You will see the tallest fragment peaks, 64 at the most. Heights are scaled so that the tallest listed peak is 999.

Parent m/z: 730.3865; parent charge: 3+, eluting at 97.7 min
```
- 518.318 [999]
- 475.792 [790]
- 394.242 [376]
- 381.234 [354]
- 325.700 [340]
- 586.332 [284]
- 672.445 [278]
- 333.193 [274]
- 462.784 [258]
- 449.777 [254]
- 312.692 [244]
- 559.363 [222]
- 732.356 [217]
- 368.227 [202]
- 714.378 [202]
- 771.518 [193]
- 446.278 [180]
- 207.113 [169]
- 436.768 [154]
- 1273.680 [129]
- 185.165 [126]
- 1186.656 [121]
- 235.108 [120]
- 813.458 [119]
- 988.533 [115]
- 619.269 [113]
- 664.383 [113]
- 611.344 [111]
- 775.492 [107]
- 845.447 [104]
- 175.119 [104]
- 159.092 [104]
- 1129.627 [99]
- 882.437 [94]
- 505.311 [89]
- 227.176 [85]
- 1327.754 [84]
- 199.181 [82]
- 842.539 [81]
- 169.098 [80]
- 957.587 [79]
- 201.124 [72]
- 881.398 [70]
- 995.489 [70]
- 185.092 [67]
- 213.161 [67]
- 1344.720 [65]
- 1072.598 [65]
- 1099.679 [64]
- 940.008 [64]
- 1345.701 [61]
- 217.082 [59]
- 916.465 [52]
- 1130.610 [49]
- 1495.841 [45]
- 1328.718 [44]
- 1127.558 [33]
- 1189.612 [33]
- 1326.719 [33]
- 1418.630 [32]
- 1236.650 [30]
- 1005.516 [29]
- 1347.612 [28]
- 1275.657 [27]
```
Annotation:
m/z 159.092: W immonium
m/z 207.113: a(2)
m/z 235.108: b(2)
m/z 333.193: y(2)
m/z 446.278: y(3)
m/z 559.363: y(4)
m/z 611.344: internal-PTGEIL
m/z 619.269: b(6)
m/z 672.445: y(5)
m/z 732.356: b(7)
m/z 771.518: y(6)
m/z 842.539: y(7)
m/z 845.447: b(8)
m/z 916.465: b(9)
m/z 957.587: y(8)
m/z 1072.598: y(9)
m/z 1129.627: y(10)
m/z 1186.656: y(11)
m/z 1273.680: y(12)
m/z 1326.719: y(13)-H2O
m/z 1344.720: y(13)
m/z 1347.612: b(14)
m/z 1418.630: b(15)
Likeliest peptide: FSPTGEILASGGDDAVILLWK, probability 99%
Modified residues: none | Chemical formula: C101H157N23O31 | Mass error: -1.8 ppm | Share of listed intensity explained: 30% | Bond coverage: 15 of 20 | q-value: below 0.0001 | Neutral mass: 2188.138 Da | Order not shown by the fragments: F1-S2, P3-E6, W20-K21

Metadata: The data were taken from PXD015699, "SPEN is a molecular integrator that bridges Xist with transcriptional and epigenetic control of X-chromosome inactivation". The sample is from Mus musculus. Conditions of this sample: material: nuclear extract; extract: GFP-trap immunoprecipitate. The proteins had been digested by trypsin. These are HCD spectra acquired on Q Exactive HF-X.